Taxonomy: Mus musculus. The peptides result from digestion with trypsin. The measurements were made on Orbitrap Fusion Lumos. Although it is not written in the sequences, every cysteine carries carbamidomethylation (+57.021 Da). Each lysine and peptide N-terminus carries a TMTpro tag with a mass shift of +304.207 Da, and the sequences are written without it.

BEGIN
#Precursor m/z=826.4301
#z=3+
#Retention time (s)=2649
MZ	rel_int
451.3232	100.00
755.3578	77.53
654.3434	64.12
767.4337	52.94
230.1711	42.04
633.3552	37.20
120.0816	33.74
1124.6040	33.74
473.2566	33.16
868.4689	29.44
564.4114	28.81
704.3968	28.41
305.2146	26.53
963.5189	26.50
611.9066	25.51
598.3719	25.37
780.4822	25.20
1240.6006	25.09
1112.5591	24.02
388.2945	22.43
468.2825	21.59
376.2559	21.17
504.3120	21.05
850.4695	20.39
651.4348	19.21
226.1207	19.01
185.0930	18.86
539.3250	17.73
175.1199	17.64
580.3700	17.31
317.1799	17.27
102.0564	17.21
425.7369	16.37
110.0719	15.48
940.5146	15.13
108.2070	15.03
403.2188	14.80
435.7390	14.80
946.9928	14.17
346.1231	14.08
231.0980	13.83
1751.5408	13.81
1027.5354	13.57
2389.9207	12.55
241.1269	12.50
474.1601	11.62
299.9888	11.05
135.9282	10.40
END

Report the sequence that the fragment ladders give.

For the precursor at m/z 826.4301 in charge state 3+, the neutral mass is 2476.268 Da.

y ladder (C-terminus first), start = water + proton (19.018):
y1 451.3232: +432.3054 = K(+304.21)
y2 564.4114: +113.0882 = L/I
y3 651.4348: +87.0234 = S
y4 780.4822: +129.0474 = E
y5 940.5146: +160.0324 = C(+57.02)
y6 1027.5354: +87.0208 = S
y7 1124.6040: +97.0686 = P
MH+ minus the last y ion: 1352.67 = an unread stretch

From a start of one proton (1.007), the b ions read from the N-terminal end:
b1 468.2825: +467.2752 = Y with the terminal +304.21
b2 539.3250: +71.0425 = A
b3 654.3434: +115.0184 = D
b4 767.4337: +113.0903 = L/I
b5 868.4689: +101.0352 = T
b? 1240.6006: +372.1317 = an unread stretch

Across the two ladders, b 1240.6006 to the complement of y 1124.6040: 113.08 = L/I

What the steps support is YADLT[372.1317 Da]LPSCESLK; they leave the rest open. I and L are not distinguished.

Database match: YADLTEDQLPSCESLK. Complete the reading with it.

372.1317 Da is EDQ, whose residues add up to 372.128.
The peptide's calculated mass is 2476.265 Da.

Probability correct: 99%
Peaks accounted for: 451.3232 = y1; 564.4114 = y2; 651.4348 = y3; 780.4822 = y4; 940.5146 = y5; 1027.5354 = y6; 1124.6040 = y7; 468.2825 = b1; 539.3250 = b2; 654.3434 = b3; 767.4337 = b4; 868.4689 = b5; 1112.5591 = b7; 1240.6006 = b8; 850.4695 = b5-H2O; 185.0930 = internal PS; 231.0980 = internal TE; 102.0564 = immonium E; 305.2146 = tag ion